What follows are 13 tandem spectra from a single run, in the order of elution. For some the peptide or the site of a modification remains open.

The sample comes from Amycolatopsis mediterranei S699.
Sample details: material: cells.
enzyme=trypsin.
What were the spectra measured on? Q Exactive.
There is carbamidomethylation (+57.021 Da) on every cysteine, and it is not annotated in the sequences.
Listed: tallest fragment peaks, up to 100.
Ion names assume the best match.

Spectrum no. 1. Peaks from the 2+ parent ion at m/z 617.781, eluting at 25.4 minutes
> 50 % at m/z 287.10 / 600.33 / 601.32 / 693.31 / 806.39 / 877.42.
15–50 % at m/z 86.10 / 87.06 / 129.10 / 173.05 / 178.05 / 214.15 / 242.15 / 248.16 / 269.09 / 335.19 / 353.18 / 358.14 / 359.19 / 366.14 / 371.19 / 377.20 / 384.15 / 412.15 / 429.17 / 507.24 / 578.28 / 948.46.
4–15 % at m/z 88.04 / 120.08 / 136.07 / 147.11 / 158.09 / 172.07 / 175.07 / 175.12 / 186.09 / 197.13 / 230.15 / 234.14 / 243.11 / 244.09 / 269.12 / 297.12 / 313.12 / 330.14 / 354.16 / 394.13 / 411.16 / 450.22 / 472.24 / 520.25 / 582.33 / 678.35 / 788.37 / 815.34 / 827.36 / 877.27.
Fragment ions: y1 +K (147.11), y2 +S (234.14), y3 +T (335.19), y4 +D (450.22), y5 +G (507.24), y6 +A (578.28), y7 +D (693.31), y8 +L (806.39), y9 +A (877.42), y10 +A (948.46), b2 +DG (173.05), b3 +N (287.10), b4 +A (358.14), b5 +A (429.17), y1-H2O (129.10), y8-H2O (788.37), b3-H2O (269.09), b5-H2O (411.16), b5-NH3 (412.15), a1 (88.04), internal-NA-CO (158.09), internal-GN (172.07), internal-NA (186.09), internal-GNA (243.11), internal-DAG (244.09), internal-AALD (371.19), Imm-L/I (86.10), Imm-N (87.06)
Ranked matches:
1. DGNAALDAGDTSK (confident)

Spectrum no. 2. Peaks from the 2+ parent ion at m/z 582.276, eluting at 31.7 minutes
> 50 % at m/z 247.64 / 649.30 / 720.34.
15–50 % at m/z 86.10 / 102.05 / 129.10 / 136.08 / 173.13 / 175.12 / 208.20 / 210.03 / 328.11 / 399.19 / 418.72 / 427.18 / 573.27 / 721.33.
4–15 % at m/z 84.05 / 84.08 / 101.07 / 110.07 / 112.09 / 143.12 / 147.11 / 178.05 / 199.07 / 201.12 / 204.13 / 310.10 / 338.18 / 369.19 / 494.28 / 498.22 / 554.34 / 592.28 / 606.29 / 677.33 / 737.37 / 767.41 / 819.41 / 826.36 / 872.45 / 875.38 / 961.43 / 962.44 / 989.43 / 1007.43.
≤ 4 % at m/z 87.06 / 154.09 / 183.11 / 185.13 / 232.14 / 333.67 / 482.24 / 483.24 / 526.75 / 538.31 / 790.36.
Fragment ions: y1 +R (175.12), y2 +Y (338.18), y3 +R (494.28), y5++ +GD (333.67), y6++ +A (369.19), y7++ +V (418.72), y8++ +E (483.24), b2 +(-17.03)-QS (199.07), b3 +E (328.11), b4 +V (427.18), b5 +A (498.22), b8 +GDR (826.36), b9 +Y (989.43), y4-NH3 (592.28), y5-NH3 (649.30), y6-NH3 (720.34), y7-NH3 (819.41), b3-H2O (310.10), a1 (84.05), a4 (399.19), parent-H2O++ (573.27), Imm-Q (101.07), Imm-E (102.05), Imm-R-NH3 (112.09), Imm-Y (136.08)
Ranked matches:
1. (-17.03)-QSEVAGDRYR (confident)

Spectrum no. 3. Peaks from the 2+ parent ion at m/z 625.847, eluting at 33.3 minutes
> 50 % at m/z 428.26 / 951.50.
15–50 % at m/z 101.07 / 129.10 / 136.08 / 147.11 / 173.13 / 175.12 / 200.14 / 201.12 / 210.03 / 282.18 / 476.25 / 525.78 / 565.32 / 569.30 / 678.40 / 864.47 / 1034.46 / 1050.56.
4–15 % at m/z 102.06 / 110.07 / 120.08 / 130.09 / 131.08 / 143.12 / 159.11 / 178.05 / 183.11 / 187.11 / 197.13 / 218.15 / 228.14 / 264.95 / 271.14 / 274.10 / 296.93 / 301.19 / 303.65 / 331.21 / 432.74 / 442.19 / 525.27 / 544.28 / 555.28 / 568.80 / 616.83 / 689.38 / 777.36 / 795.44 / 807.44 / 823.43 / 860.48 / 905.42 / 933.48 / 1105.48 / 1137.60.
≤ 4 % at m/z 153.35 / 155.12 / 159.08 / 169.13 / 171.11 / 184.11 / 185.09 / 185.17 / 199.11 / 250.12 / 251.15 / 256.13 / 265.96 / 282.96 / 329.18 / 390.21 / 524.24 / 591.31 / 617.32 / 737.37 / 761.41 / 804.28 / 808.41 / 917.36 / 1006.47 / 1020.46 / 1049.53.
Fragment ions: y1 +R (175.12), y3 +GV (331.21), y4 +P (428.26), y5 +H (565.32), y6 +L (678.40), y7 +E (807.44), y8 +G (864.47), y8++ (432.74), y9 +S (951.50), y9++ (476.25), y10 +V (1050.56), y10++ (525.78), y11 +S (1137.60), y11++ (569.30), b2 +LS (201.12), b8 (823.43), y9-H2O (933.48), b2-H2O (183.11), b3-H2O (282.18), b6-H2O (555.28), a2 (173.13), a8 (795.44), parent-H2O++ (616.83), internal-SV-CO (159.11), internal-SV (187.11), internal-LH (251.15), internal-SGE (274.10), Imm-E (102.06), Imm-H (110.07)
Ranked matches:
1. LSVSGELHPGVR (confident)

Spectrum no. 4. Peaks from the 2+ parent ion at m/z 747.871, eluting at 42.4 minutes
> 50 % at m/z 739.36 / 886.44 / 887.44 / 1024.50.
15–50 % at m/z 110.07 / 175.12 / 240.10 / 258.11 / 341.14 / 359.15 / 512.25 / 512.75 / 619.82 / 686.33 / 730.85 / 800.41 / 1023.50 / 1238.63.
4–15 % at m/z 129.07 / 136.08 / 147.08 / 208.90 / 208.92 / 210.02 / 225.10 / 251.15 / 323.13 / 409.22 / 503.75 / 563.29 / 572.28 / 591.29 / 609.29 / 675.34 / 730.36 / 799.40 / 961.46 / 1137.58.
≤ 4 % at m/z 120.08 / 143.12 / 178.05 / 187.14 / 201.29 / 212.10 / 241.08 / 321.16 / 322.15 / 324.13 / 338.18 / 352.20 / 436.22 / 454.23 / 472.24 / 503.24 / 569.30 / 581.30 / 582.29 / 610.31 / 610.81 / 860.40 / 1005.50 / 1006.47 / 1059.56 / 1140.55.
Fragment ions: y1 +R (175.12), y2 +Y (338.18), y3 +A (409.22), y4 +Y (572.28), y5 +N (686.33), y6 +L (799.40), y7 +S (886.44), y8 +H (1023.50), y8++ (512.25), b2 +EQ (258.11), b3 +T (359.15), b4 +L (472.24), b5 +H (609.29), y2-NH3 (321.16), y8-H2O (1005.50), y8-NH3 (1006.47), y8-H2O++ (503.24), y10-H2O++ (610.31), y10-NH3++ (610.81), b2-H2O (240.10), b2-NH3 (241.08), b3-H2O (341.14), b4-H2O (454.23), b5-H2O (591.29), a5 (581.30), parent-NH3++ (739.36), internal-HS (225.10), internal-LH (251.15), internal-TLH (352.20), Imm-H (110.07), Imm-Y (136.08)
Ranked matches:
1. EQTLHSLNYAYR (confident)

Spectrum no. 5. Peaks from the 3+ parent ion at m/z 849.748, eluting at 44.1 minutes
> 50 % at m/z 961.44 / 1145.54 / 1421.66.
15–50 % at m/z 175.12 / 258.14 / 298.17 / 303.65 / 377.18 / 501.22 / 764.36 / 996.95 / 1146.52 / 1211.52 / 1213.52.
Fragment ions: y1 +R (175.12), y3 +SD (377.18), y10 (1211.52), y12 +PI (1421.66), y16++ (961.44), y17++ +A (996.95), y20++ +PSL (1145.54), b3 +GVT (258.14), internal-VTP (298.17), internal-PHEH (501.22)
Ranked matches:
1. GVTPSLAPHEHPIGYEWALDSDR (fairly confident)

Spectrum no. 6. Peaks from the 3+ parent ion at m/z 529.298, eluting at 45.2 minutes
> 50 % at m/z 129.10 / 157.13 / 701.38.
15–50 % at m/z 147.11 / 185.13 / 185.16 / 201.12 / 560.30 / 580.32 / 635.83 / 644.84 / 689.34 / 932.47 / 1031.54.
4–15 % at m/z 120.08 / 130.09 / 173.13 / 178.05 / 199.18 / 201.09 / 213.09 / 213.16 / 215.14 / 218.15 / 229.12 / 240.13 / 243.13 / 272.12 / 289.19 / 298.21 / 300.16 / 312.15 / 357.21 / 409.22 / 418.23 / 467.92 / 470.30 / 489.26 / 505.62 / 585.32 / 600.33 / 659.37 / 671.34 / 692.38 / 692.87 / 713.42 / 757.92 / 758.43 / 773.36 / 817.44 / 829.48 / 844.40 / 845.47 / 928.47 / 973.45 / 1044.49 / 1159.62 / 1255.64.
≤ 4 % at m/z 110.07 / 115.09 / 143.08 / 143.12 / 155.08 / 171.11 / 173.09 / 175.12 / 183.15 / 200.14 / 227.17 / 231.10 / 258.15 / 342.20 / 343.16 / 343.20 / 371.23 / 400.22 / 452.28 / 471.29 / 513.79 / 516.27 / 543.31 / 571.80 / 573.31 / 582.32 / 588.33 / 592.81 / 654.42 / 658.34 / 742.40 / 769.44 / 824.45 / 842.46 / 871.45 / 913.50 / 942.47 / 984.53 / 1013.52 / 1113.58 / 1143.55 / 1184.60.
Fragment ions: y1 +K (147.11), y2 +A (218.15), y3 +A (289.19), y4 +E (418.23), y5 +A (489.26), y6 +A (560.30), y7 +E (689.34), y8 +K (817.44), y8++ (409.22), y9 +D (932.47), y10 +V (1031.54), y10++ (516.27), y11 +K (1159.62), y11++ (580.32), y12++ +E (644.84), y13++ +L (701.38), y13+++ (467.92), y14++ +L (757.92), y14+++ (505.62), b2 +AL (185.13), b3 +L (298.21), b6 +EKV (654.42), b7 +D (769.44), b9++ +KE (513.79), y1-H2O (129.10), y1-NH3 (130.09), y2-H2O (200.14), y2-NH3 (201.12), y4-H2O (400.22), y10-H2O (1013.52), y11-NH3++ (571.80), y12-H2O++ (635.83), y13-H2O++ (692.38), y13-NH3++ (692.87), a2 (157.13), internal-AA-CO (115.09), internal-AA (143.08), internal-EA-CO (173.09), internal-LL-CO (199.18), internal-EA (201.09), internal-LE-CO (215.14), internal-LL (227.17), internal-EK-H2O (240.13), internal-LE (243.13), internal-EK (258.15), internal-EAA (272.12), internal-KVD (343.20), internal-EKV (357.21), internal-LEK (371.23), internal-LEKV (470.30), internal-KVDK (471.29)
Ranked matches:
1. ALLEKVDKEAAEAAK (confident)

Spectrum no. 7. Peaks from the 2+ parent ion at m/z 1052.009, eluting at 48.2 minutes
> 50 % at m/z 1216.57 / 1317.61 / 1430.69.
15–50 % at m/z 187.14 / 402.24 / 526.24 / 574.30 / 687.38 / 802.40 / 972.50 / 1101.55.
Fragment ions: y4 (402.24), y6 +GD (574.30), y7 +L (687.38), y8 +D (802.40), y10 +GI (972.50), y11 +E (1101.55), y12 +D (1216.57), y13 +T (1317.61), y14 +L (1430.69), b5-H2O (526.24), a2 (187.14)
Ranked matches:
1. TLEEAELTDEGIDLGDAGVR (fairly confident)

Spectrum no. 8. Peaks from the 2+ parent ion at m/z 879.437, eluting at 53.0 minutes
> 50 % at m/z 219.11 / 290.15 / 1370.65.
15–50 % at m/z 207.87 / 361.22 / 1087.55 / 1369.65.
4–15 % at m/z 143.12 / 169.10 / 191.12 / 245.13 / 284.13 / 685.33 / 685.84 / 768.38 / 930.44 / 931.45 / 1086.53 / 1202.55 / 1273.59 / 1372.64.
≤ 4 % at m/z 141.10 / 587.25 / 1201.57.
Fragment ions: y7 (930.44), y9 +GV (1086.53), y10 +D (1201.57), y12 +PA (1369.65), y12++ (685.33), b2 +FA (219.11), b3 +A (290.15), a2 (191.12), internal-PA-CO (141.10), internal-PA (169.10), internal-PAD (284.13), y12++ isotope (685.84)
Ranked matches:
1. FAAVPADGVYSAWFTR (fairly confident)

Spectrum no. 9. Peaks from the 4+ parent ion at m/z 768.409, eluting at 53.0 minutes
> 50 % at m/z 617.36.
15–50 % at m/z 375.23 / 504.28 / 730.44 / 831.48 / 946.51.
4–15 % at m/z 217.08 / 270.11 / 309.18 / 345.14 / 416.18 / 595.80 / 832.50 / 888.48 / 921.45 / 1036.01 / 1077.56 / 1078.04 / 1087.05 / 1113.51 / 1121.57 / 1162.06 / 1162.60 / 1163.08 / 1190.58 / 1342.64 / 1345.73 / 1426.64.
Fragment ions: y3 +TVR (375.23), y4 +E (504.28), y5 +I (617.36), y5++ (309.18), y6 +I (730.44), y7 +T (831.48), y8 +D (946.51), y19-H2O++ (1077.56), y19-NH3++ (1078.04), b22-H2O++ (1162.06), internal-SE (217.08), internal-SEQ (345.14), internal-SEQA (416.18)
Ranked matches:
1. AVSEQALSLPVHPHLTESDLDTIIETVR (tentative)

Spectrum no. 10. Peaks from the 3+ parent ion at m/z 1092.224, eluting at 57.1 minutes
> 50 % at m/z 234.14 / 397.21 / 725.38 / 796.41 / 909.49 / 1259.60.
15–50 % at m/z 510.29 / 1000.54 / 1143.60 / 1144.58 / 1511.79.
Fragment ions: y2 +SK (234.14), y3 +Y (397.21), y4 +I (510.29), y6 +SQ (725.38), y7 +A (796.41), y8 +I (909.49), y10 +SF (1143.60), b10-H2O (1000.54)
Ranked matches:
1. YALTQGAVTLPDGSTVSANGLDSFIASQIYSK (tentative)

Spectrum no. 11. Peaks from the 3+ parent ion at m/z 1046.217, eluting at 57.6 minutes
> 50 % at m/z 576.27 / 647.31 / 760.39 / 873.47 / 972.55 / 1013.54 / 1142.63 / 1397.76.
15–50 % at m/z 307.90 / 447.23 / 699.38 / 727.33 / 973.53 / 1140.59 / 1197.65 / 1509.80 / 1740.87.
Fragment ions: y4 (447.23), y5 +E (576.27), y6 +A (647.31), y7 +L (760.39), y8 +L (873.47), y9 +V (972.55), y11 +GL (1142.63), y14 +PGT (1397.76), y14++ (699.38), y22++ (1140.59), b8 (1013.54), b13 (1509.80)
Ranked matches:
1. DLDWTILRPGQLTDDPGTGLVLLAENTGR (fairly confident)

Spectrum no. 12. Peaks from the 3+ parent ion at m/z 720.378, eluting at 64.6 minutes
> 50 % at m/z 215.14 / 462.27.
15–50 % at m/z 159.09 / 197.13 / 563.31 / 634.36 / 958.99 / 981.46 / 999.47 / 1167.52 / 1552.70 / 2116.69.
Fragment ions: y4 (462.27), y5 +T (563.31), y6 +A (634.36), y16++ (958.99), b8 (999.47), b8-H2O (981.46), b9-H2O (1167.52), a2 (215.14), Imm-W (159.09)
Ranked matches:
1. EILDQREDWVQIATPFAK (fairly confident)

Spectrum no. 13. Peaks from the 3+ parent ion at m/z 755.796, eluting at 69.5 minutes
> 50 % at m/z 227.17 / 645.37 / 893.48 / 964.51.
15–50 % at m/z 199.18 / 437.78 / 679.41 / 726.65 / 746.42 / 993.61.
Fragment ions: y7 (645.37), y8 +T (746.42), y9 +F (893.48), y10 +A (964.51), b2 +LL (227.17), a2 (199.18)
Ranked matches:
1. LLVPVAVAAAVLAIAFTGTGLAAR (tentative)